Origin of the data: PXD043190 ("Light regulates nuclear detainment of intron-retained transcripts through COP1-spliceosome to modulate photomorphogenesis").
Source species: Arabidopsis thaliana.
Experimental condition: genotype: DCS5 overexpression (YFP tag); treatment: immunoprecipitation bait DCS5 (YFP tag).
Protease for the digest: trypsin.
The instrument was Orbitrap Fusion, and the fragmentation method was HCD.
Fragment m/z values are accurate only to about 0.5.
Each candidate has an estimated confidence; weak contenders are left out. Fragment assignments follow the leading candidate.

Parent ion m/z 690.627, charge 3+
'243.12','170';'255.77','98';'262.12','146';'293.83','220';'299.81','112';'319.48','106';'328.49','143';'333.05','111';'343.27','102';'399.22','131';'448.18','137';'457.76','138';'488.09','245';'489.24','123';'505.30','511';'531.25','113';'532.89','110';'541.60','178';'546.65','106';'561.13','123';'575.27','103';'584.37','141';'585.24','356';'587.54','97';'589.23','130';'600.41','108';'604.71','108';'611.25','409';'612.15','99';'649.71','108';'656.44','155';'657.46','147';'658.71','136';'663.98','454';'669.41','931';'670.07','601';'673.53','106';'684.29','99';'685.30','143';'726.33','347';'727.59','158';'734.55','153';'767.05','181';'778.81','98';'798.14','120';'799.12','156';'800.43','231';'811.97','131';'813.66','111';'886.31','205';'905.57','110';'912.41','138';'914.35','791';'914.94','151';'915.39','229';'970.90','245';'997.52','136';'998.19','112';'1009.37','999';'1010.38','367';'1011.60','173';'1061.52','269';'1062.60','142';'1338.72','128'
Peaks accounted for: 262.12 [y2+ +SR], 448.18 [y3+ +W], 611.25 [y4+ +Y], 726.33 [y5+ +D], 912.41 [y6+ +W], 1009.37 [y7+ +P], 505.30 [y7++], 488.09 [b4+], 585.24 [b5+ +P], 684.29 [b6+ +V], 914.35 [b8+ +DD], 457.76 [b8++], 1061.52 [b9+ +M[+15.9949]], 531.25 [b9++], 811.97 [b13++], 663.98 [b11-H2O++], 612.15 [y4+ isotope], 1010.38 [y7+ isotope], 1062.60 [b9+ isotope]
Leading candidate: SRDEPVDDM[+15.9949]PWDYWSR - 99%
Mods: oxidation on M9
Chemical formula: C90H124N24O31S
Matched intensity: 44%
Backbone bonds with an ion: 10 of 15
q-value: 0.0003